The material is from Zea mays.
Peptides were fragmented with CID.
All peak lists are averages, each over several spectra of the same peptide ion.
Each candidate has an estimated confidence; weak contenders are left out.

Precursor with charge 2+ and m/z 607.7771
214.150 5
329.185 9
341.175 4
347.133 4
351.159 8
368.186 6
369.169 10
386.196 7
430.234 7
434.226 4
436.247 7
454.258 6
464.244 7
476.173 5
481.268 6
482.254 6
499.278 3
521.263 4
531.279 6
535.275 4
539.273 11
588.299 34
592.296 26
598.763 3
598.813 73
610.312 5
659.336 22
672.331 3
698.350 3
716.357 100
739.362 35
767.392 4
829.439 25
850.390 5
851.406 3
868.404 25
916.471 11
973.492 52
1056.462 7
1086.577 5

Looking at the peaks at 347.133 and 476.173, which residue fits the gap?
A gap of 129.040 fits glutamate (E), residue mass 129.043.

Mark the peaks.
434.226: y4; 535.275: y5 +T; 592.296: y6 +G; 739.362: y7 +F; 868.404: y8 +E; 1056.462: y10 +GM; 347.133: b4; 476.173: b5 +E; 850.390: y8-H2O; 598.763: parent-H2O^2+; 851.406: y8-H2O M+1

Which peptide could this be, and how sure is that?
1. ASGMEFGTTTGR - 0.99

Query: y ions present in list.
y4, y5, y6, y7, y8 and y10.

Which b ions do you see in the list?
b4 and b5.

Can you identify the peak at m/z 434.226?
Assignment for m/z 434.226: y4, i.e. the last 4 residues (TTGR), charge 1+.